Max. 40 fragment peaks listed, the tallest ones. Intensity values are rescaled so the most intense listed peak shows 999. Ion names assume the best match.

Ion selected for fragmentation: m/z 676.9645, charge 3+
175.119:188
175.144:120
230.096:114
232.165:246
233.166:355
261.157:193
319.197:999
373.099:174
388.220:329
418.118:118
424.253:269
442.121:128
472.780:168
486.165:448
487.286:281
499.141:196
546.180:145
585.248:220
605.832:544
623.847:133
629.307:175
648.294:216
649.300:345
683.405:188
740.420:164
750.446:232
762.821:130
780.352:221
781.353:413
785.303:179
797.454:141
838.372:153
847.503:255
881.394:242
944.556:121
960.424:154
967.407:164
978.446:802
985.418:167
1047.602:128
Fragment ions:
  175.119 y1+
  233.166 a2+
  261.157 b2+
  418.118 internal PC[Carbamidomethyl]C[Carbamidomethyl]
  546.180 internal PC[Carbamidomethyl]C[Carbamidomethyl]Q
  649.300 y5+
  780.352 y6+
  881.394 y7+
  960.424 y8-H2O+
  978.446 y8+
Top candidate: FLSSAPC[Carbamidomethyl]C[Carbamidomethyl]QPTMSC[Carbamidomethyl]QVR [high]
PTMs: carbamidomethylation on C7, carbamidomethylation on C8 and carbamidomethylation on C14
Chemical formula: C82H133N25O27S4
Calculated monoisotopic mass: 2027.8686 Da
Intensity explained: 28%
Residues the ladder does not order: F1-L2, S3-Q9, S13-V16

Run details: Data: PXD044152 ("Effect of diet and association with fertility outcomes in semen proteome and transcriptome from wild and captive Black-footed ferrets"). organism=Mustela nigripes. The sample was digested using trypsin.